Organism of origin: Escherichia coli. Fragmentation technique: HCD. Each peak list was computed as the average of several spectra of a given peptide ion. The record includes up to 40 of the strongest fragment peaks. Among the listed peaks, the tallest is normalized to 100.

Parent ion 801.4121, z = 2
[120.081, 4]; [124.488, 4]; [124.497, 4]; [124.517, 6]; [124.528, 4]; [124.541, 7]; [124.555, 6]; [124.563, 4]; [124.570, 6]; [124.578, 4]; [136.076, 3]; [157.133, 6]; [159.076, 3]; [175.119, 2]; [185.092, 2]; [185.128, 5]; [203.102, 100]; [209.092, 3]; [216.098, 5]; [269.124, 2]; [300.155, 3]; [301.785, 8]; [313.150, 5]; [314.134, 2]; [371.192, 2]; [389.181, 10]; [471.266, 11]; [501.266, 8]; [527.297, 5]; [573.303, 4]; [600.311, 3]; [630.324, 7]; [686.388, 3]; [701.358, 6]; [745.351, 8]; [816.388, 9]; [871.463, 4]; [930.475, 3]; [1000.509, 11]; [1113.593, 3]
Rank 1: ALPQYLQDALASQPS (probable)
Modified residues: none
Calculated monoisotopic mass: 1600.8097 Da
Bond coverage: 6 of 14
Protein's organism: Escherichia coli
Residues whose order the peaks leave open: A1-L2, P3-Y5, Q7-A9, A11-Q13, P14-S15
Interpreted peaks: 136.076 immonium Y, 157.133 a2, 159.076 int. AS, 185.092 y2-H2O, 185.128 b2, 203.102 y2, 216.098 int. SQ, 300.155 int. DAL, 313.150 y3-H2O, 314.134 y3-NH3, 371.192 int. DALA, 389.181 int. PQY, 573.303 b5, 630.324 int. PQYLQ, 686.388 b6, 745.351 int. PQYLQD, 1000.509 b9, 1113.593 b10